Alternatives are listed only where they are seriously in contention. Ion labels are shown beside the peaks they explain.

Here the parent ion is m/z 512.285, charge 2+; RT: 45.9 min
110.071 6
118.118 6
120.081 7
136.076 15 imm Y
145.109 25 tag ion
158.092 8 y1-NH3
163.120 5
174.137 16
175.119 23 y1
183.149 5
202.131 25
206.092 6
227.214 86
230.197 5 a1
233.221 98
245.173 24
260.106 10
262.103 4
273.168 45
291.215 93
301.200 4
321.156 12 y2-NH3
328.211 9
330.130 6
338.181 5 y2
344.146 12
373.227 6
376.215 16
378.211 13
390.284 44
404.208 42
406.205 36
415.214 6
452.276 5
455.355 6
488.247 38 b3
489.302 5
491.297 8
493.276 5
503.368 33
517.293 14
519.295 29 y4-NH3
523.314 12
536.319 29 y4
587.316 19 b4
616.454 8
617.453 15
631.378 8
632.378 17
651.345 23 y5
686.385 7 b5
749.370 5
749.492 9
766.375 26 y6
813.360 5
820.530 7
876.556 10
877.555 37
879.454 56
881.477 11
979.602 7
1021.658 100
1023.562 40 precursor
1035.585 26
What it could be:
  (itraq4)-LDN(deam)VVYR - secure
Modifications: an iTRAQ 4-plex tag on the N-terminus and deamidation on N3 | Monoisotopic mass: 1022.5518 Da | Explained intensity: 23% | Bonds covered: 6 of 6 | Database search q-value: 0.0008 | Source protein: Small ribosomal subunit protein uS4 (rpsD, Q5F5V1) | Measured neutral mass: 1022.555 Da | Stretches of unproven order: none

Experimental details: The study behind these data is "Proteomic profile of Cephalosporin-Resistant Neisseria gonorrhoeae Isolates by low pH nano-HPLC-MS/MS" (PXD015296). Sample from Neisseria gonorrhoeae. The sample: material: cells; medium: GC agar; time: 20 h growth; extract: whole-cell lysate, tryptic peptides; itraq channels: reference strain ATCC 49226 (114) and three cephalosporin-resistant clinical isolates (115, 116, 117). The proteins were cleaved with trypsin. MS used: Q Exactive.